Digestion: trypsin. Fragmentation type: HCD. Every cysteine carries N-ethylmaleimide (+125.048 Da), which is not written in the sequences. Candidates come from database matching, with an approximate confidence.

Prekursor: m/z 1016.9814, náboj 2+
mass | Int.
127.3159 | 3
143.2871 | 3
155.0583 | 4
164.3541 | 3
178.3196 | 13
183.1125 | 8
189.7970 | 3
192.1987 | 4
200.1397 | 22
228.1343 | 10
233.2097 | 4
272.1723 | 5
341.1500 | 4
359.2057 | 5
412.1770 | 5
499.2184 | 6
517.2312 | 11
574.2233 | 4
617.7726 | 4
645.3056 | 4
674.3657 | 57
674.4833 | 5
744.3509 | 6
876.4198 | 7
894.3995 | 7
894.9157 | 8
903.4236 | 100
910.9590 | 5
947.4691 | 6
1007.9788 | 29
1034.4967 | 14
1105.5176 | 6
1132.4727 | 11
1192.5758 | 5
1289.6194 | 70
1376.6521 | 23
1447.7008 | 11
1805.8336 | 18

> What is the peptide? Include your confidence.
1. QVPSSSASPSASASDPFASPR: 0.99

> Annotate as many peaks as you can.
| m/z | ion |
|---|---|
| 200.1397 | a2 |
| 228.1343 | b2 |
| 272.1723 | y2 |
| 359.2057 | y3 |
| 517.2312 | internal PSSSAS |
| 645.3056 | y13++ |
| 674.3657 | y6 |
| 744.3509 | b8 |
| 876.4198 | y8 |
| 894.3995 | y19-H2O++ |
| 894.9157 | y19-NH3++ |
| 903.4236 | y19++ |
| 947.4691 | y9 |
| 1007.9788 | precursor-H2O++ |
| 1034.4967 | y10 |
| 1105.5176 | y11 |
| 1192.5758 | y12 |
| 1289.6194 | y13 |
| 1376.6521 | y14 |
| 1447.7008 | y15 |
| 1805.8336 | y19 |

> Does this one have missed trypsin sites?
There are none.

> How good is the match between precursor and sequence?
The mass error is -0.7 ppm, as the calculated m/z is 1016.9822.

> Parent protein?
Uncharacterized protein (AAT19DRAFT_8806, A0A2T0AIA4, Rhodotorula toruloides), residues 165 to 185 (not unique: other genes encoding it, 1).